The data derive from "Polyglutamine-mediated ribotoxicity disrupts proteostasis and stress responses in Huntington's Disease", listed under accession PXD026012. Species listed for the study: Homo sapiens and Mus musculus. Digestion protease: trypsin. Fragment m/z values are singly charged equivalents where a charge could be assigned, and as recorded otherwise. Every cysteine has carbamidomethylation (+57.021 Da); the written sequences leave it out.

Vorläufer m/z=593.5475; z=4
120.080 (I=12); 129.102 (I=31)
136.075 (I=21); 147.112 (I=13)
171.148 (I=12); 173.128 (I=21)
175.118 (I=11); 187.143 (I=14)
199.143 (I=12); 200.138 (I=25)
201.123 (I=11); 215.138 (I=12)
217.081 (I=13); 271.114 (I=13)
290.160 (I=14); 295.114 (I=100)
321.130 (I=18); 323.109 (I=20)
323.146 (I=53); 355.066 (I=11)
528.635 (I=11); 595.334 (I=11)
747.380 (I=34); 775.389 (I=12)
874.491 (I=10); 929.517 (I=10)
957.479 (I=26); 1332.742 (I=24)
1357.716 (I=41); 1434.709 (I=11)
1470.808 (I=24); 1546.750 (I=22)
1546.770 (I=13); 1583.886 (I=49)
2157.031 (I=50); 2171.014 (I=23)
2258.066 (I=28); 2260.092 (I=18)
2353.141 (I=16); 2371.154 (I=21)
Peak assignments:
| m/z | ion |
|---|---|
| 136.075 | imm Y |
| 175.118 | y1 |
| 187.143 | a2 |
| 215.138 | b2 |
| 775.389 | y6 |
| 2157.031 | y17 |
| 2258.066 | y18 |
| 2371.154 | parent |
Rank 1: LTGIK[+68.0262]HELQANCYEEVKDR - less likely, 30%